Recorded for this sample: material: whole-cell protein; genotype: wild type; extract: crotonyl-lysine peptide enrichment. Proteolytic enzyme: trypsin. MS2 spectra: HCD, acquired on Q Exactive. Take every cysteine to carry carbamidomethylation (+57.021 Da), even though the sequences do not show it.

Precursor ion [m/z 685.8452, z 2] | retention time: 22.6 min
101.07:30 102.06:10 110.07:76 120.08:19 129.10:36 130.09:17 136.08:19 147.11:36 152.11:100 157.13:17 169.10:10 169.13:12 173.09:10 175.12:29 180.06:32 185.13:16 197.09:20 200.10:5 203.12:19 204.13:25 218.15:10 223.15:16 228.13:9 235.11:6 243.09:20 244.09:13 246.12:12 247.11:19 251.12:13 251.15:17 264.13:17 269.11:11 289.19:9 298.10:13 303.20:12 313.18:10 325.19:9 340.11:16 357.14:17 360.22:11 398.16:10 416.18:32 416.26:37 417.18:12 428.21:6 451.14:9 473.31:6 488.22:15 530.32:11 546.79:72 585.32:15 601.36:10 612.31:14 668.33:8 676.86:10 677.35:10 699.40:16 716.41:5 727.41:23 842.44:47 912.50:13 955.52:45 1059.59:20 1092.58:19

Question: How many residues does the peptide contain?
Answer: 11 amino acid residues.

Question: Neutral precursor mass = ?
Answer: First m/z − 1.00728, then × 2: 1369.676 Da.

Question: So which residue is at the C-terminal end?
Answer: R, that is, arginine.

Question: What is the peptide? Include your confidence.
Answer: FMHLDK(+68.03)DGAIR, 99%

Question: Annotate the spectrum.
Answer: 175.12: y1, 416.26: y4, 727.41: y6, 842.44: y7, 955.52: y8, 1092.58: y9, 546.79: y9^2, 612.31: y10^2, 416.18: b3, 398.16: b3-H2O, 251.12: a2, 244.09: int DGA, 110.07: imm. H, 120.08: imm. F